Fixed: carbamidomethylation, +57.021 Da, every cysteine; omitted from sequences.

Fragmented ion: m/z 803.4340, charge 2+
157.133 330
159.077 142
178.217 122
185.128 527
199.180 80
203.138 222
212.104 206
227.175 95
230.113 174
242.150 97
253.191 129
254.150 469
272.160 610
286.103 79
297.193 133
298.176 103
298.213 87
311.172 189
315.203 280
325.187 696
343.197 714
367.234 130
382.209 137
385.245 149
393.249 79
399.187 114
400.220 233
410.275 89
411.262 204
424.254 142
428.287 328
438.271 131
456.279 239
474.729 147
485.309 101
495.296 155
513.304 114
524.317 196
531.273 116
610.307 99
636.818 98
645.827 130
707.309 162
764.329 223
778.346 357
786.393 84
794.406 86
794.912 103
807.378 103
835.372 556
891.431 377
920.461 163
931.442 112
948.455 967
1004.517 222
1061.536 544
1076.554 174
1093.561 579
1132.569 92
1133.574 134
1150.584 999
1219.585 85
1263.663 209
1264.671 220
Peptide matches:
1) LASALGPSQEQHAILA [very high, 99%]
Mods: none; Share of listed intensity explained: 57%; Precursor neutral mass: 1604.853 Da; Order not fixed by the main ion series: L1-A2, P7-Q11, L15-A16
Fragment annotation:
157.133: a2
159.077: int AS
185.128: b2
199.180: int IL-CO
203.138: y2
212.104: int ASA-H2O
227.175: int IL
230.113: int ASA
242.150: int ALG
254.150: b3-H2O
272.160: b3
298.213: y3-H2O
315.203: a4
325.187: b4-H2O
343.197: b4
428.287: a5
438.271: b5-H2O
456.279: b5
485.309: a6
495.296: b6-H2O
513.304: b6
524.317: y5
610.307: b12^2
636.818: b13-H2O^2
645.827: b13^2
707.309: int PSQEQH
794.912: prec-NH3^2
1093.561: y10
1132.569: y11-H2O
1150.584: y11
1263.663: y12
1264.671: y12 M+1

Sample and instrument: Conditions of this sample: run type: standard; material: synthetic tryptic peptide pool. Run on Orbitrap Fusion ETD, fragmented with HCD. The sample consists of synthetic peptides.